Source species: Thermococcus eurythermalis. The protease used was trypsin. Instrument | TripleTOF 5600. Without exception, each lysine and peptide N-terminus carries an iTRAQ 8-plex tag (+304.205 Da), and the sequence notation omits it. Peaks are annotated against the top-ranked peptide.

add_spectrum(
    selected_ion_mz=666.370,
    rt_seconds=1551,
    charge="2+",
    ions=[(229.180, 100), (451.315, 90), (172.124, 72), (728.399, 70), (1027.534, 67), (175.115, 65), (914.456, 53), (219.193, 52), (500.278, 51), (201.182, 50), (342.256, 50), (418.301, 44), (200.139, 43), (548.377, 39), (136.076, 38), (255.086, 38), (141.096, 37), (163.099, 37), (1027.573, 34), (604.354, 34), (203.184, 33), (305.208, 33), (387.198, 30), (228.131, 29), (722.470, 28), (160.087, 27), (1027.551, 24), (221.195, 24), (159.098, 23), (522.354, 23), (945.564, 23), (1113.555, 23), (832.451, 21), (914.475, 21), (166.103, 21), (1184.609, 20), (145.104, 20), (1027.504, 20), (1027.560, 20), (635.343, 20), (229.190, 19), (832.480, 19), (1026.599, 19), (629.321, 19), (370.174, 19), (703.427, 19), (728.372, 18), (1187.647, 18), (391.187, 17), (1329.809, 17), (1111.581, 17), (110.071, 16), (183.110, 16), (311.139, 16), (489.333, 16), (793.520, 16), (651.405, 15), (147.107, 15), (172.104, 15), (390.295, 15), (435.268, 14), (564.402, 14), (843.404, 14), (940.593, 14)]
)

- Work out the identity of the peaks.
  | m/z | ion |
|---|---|
| 387.198 | y3 |
| 500.278 | y4 |
| 629.321 | y5 |
| 728.399 | y6 |
| 843.404 | y7 |
| 914.456 | y8 |
| 418.301 | b1 |
| 489.333 | b2 |
| 604.354 | b3 |
| 703.427 | b4 |
| 832.480 | b5 |
| 945.564 | b6 |
| 370.174 | y3-NH3 |
| 390.295 | a1 |

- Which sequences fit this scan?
  LADVEIPDR
Posterior probability: 0.90

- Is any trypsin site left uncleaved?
  None were missed.

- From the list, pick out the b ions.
  b1, b2, b3, b4, b5 and b6.